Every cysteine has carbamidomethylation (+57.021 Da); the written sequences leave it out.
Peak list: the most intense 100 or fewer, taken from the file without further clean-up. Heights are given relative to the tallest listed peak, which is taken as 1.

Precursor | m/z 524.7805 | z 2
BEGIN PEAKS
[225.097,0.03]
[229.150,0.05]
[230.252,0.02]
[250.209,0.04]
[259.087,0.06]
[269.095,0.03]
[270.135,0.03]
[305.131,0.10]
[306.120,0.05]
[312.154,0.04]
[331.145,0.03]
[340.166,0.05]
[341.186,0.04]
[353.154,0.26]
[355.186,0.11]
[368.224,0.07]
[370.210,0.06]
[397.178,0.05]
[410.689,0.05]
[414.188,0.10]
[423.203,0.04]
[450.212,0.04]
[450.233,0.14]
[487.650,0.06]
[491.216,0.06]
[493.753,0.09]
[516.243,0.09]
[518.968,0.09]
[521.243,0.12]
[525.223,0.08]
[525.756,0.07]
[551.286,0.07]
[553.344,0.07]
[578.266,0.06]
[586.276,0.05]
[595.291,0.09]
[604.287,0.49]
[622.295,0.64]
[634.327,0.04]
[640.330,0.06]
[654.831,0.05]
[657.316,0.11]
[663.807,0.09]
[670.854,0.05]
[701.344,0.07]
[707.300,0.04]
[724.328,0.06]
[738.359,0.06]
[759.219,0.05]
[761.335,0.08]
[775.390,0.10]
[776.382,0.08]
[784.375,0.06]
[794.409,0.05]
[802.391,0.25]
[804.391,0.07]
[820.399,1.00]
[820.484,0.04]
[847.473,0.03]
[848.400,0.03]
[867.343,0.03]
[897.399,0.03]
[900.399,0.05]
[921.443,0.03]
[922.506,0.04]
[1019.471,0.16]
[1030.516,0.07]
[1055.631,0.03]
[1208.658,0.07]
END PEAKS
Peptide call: HSQPATPTPL, 90%
Calculated mass: 1047.5349 Da
Error: +11.0 ppm
Share of listed intensity explained: 46%
Bond coverage: 6 of 9
Species: Homo sapiens
Peptide ends: one end was not made by the enzyme
Order not fixed by the main ion series: H1-S2, P7-T8, P9-L10
Fragment assignments:
* 225.10 = b_2+
* 229.15 = y_2+
* 353.15 = b_3+
* 450.21 = b_4+
* 521.24 = b_5+
* 604.29 = b_6-H2O+
* 622.30 = b_6+
* 701.34 = b_7-H2O+
* 802.39 = b_8-H2O+
* 820.40 = b_8+
* 900.40 = b_9-NH3+

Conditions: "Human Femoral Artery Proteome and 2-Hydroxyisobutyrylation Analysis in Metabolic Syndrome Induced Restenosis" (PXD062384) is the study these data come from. Source organism: Homo sapiens. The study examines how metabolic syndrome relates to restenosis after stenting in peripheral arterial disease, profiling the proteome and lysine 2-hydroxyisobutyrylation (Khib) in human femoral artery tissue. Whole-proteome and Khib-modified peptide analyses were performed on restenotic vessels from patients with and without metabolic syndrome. Enzyme used for proteolysis: trypsin. Instrument used: timsTOF Pro. Peaks come from MaxQuant's processed lists, in which most multiply charged fragments are given as 1+.